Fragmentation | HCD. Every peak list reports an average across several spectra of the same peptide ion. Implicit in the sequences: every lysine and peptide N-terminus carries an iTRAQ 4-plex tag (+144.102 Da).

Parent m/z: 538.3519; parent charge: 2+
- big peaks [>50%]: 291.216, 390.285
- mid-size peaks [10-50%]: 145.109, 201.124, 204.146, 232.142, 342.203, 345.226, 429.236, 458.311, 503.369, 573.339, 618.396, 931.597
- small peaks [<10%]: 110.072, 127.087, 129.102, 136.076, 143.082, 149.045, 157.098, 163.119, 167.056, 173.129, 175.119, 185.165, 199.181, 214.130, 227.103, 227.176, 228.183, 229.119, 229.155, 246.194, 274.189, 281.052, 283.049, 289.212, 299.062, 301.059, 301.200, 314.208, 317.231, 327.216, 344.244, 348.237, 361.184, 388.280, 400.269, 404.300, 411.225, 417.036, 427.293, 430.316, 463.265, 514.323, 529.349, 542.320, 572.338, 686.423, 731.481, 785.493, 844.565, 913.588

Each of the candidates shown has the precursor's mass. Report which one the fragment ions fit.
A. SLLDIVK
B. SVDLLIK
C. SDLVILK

A, peptide SLLDIVK.

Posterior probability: 99%
Ions assigned:
291.22 y(1)
390.29 y(2)
503.37 y(3)
618.40 y(4)
731.48 y(5)
844.57 y(6)
232.14 b(1)
345.23 b(2)
458.31 b(3)
573.34 b(4)
686.42 b(5)
785.49 b(6)
274.19 y(1)-NH3
327.22 b(2)-H2O
204.15 a(1)
317.23 a(2)
430.32 a(3)
529.35 parent-H2O++
199.18 internal LL-CO
201.12 internal LD-CO
227.18 internal LL
229.12 internal LD
342.20 internal LLD
145.11 whole tag